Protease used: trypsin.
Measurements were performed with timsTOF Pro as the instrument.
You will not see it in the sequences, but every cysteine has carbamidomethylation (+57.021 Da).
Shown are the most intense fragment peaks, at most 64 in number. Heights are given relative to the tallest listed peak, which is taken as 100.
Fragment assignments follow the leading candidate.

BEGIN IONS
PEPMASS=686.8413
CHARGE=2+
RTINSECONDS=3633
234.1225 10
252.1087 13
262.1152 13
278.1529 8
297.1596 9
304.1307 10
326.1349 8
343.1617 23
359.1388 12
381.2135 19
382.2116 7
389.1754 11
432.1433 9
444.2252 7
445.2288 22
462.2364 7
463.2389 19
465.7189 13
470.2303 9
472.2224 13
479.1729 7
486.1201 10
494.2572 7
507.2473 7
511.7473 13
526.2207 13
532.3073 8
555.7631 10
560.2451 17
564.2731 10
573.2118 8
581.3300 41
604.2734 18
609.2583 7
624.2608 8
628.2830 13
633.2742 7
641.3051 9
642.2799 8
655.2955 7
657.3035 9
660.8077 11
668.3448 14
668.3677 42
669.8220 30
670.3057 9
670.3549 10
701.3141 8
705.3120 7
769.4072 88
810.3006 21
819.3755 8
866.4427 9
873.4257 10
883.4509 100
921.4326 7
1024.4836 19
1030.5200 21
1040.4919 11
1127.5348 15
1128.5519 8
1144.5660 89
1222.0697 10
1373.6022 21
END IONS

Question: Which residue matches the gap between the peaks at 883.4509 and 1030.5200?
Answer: The interval measures 147.0691 and matches phenylalanine (F), residue mass 147.0684.

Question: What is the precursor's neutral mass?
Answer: 1371.668 Da, calculated as (m/z − 1.00728) × 2.

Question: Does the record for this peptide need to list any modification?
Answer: Nope.

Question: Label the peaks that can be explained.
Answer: 381.2135 y3 +SFK, 581.3300 y5 +SI, 668.3677 y6 +S, 769.4072 y7 +T, 883.4509 y8 +N, 1030.5200 y9 +F, 1144.5660 y10 +N, 343.1617 b3 +EVN, 604.2734 b5 +FN, 507.2473 y9-NH3(2+), 1127.5348 y10-NH3, 564.2731 y10-NH3(2+), 326.1349 b3-NH3, 472.2224 b4-H2O

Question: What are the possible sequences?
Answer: EVNFNTSSISFK (confidence 0.99)

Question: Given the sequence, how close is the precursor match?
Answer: Theoretical m/z = 686.8408, thus error = +0.7 ppm.

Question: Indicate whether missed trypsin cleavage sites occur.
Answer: Zero missed sites.

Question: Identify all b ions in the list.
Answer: b3 and b5.

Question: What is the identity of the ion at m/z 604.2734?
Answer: mz=604.2734; ion=b5; description=the first 5 residues (EVNFN), charge 1+